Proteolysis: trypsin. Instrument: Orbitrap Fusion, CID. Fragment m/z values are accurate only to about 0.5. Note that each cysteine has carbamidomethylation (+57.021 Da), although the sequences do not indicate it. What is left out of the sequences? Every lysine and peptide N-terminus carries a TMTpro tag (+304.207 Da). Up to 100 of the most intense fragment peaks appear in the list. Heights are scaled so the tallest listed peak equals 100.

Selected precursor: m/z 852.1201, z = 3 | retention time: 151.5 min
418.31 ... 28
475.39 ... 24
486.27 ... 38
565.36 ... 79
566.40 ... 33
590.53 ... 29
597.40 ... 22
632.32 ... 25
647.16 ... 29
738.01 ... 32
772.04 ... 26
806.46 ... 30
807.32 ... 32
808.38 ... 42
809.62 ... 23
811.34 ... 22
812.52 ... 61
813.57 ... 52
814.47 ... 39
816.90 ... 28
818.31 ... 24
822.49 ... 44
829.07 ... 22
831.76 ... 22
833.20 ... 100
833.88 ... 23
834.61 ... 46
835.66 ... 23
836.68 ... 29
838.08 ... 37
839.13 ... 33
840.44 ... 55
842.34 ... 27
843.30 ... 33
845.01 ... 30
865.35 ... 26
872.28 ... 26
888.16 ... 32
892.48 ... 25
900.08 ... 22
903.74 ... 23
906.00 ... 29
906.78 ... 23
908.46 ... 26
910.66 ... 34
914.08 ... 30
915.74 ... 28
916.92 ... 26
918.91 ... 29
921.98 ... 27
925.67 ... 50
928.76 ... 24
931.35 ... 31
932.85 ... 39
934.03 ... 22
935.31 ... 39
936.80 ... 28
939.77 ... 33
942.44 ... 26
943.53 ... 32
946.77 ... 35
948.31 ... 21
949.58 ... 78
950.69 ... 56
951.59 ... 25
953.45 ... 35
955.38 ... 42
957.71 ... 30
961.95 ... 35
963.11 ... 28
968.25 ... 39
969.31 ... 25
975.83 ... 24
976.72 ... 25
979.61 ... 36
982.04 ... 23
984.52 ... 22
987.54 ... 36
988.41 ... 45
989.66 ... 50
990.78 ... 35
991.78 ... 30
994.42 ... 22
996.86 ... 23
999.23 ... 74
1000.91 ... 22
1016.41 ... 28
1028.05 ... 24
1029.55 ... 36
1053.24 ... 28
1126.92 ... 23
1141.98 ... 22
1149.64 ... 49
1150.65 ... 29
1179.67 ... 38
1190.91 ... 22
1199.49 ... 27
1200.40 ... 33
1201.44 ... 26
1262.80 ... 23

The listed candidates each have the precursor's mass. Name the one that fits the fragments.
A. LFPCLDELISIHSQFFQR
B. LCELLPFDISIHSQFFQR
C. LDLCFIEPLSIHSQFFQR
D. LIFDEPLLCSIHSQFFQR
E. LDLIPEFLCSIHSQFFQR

A.

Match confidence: 99%
Annotated peaks: 418.31 = b1 | 475.39 = y7^2 | 565.36 = b2 | 566.40 = b2 13C | 597.40 = y4 | 812.52 = y6 | 822.49 = b4 | 872.28 = b12^2 | 915.74 = b13^2 | 949.58 = y7 | 950.69 = y7 13C | 979.61 = b14^2 | 1053.24 = b15^2 | 1126.92 = b16^2 | 1149.64 = y9 | 1150.65 = y9 13C | 1179.67 = b7 | 1190.91 = b17^2 | 1262.80 = y10